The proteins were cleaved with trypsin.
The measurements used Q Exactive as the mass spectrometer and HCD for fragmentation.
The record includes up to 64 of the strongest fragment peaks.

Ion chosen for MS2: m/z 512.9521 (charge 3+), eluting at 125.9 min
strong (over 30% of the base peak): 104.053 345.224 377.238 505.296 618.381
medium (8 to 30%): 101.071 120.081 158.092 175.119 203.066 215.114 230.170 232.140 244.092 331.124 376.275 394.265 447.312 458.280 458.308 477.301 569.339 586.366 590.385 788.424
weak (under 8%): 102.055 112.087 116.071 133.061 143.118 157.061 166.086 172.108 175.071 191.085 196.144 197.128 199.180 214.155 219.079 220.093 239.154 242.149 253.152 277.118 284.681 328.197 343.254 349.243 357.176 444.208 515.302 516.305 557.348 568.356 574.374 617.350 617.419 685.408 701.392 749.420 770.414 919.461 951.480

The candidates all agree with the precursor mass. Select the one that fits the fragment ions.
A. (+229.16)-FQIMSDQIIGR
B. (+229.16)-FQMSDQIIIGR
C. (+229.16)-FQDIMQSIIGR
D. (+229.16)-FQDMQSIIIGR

A
The counts of b and y ions that match are 13 for A, 6 for B, 6 for C and 6 for D.

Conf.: 99%
Fragment matches: immonium Q at 101.071, immonium M at 104.053, immonium R-NH3 at 112.087, immonium F at 120.081, y1-NH3 at 158.092, internal-SD-CO at 175.071, y1 at 175.119, internal-MS-CO at 191.085, internal-SD at 203.066, internal-QI-CO at 214.155, y2-NH3 at 215.114, internal-MS at 219.079, tag ion at 230.170, y2 at 232.140, internal-QI at 242.149, internal-DQ at 244.092, y3-NH3 at 328.197, internal-SDQ at 331.124, y3 at 345.224, a1 at 349.243, internal-DQI at 357.176, b1 at 377.238, internal-SDQI at 444.208, y4 at 458.308, a2 at 477.301, b2 at 505.296, y5-NH3 at 569.339, y5 at 586.366, a3 at 590.385, b3 at 618.381, y6 at 701.392, b4 at 749.420, y7-H2O at 770.414, y7 at 788.424, y8 at 919.461, b6 at 951.480